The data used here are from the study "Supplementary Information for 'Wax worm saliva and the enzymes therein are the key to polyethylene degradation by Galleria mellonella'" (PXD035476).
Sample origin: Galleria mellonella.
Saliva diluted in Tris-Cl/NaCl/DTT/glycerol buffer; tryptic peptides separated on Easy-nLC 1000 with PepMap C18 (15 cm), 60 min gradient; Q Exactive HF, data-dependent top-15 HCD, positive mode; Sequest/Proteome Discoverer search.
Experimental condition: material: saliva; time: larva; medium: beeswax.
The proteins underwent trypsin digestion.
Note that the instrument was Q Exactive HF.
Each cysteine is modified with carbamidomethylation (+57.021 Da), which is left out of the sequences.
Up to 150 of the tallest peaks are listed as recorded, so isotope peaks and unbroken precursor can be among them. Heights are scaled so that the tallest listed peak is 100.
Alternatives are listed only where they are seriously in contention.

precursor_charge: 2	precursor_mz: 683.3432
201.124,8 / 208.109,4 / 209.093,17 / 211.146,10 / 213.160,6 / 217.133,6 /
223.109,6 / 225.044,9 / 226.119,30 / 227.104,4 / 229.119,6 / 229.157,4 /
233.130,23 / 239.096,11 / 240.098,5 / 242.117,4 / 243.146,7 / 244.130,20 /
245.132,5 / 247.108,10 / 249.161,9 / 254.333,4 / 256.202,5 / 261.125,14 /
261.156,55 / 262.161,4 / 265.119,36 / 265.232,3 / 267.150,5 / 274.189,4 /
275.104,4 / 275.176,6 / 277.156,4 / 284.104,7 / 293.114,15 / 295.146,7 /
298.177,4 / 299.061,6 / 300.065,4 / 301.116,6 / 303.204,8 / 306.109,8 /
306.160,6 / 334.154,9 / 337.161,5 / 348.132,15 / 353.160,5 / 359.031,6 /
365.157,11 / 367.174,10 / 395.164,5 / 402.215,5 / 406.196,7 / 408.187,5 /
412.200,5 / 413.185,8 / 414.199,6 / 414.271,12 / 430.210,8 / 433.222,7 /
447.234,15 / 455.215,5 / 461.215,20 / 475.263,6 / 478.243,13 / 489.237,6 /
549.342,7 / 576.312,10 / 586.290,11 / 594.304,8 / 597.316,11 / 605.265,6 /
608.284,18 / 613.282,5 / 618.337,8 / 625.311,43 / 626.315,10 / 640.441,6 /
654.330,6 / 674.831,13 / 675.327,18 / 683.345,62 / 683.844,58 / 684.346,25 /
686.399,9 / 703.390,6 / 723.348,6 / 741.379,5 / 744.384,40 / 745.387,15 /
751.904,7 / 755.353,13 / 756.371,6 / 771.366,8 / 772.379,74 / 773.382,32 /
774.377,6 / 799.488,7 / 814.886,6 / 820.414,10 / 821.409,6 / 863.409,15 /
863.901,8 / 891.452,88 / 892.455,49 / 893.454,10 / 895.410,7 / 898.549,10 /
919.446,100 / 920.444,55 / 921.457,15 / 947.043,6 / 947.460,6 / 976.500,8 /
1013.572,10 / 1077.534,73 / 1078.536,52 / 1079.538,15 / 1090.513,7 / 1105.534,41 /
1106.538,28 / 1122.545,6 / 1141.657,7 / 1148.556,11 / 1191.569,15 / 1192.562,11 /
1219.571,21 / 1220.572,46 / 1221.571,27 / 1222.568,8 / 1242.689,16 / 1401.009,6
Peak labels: y2 +NK (261.156), y3 +W (447.234), y4 +F (594.304), y5 +F (741.379), b3 +RGE(+21.98) (365.157), b4 +L (478.243), b5 +F (625.311), b6 +F (772.379), b7 +F (919.446), b8 +W (1105.534), b9 +N (1219.571), y2-H2O (243.146), y2-NH3 (244.130), y3-NH3 (430.210), y9-H2O (1191.569), b3-NH3 (348.132), b4-NH3 (461.215), b5-NH3 (608.284), b6-NH3 (755.353), a3 (337.161), a5 (597.316), a6 (744.384), a7 (891.452), a8 (1077.534), precursor-NH3^2+ (674.831), precursor^2+ (683.345), y2-NH3 M+1 (245.132), y2 M+1 (262.161), b5 M+1 (626.315), precursor-NH3^2+ M+1 (675.327), precursor^2+ M+1 (683.844), precursor^2+ M+2 (684.346), a6 M+1 (745.387), b6 M+1 (773.382), a7 M+1 (892.455), a7 M+2 (893.454), b7 M+1 (920.444), a8 M+1 (1078.536), a8 M+2 (1079.538), b8 M+1 (1106.538)
Likeliest peptide: RGELFFFWNK with a sodium ion in place of a proton (+21.982 Da); the site is not settled
Estimated confidence: 90%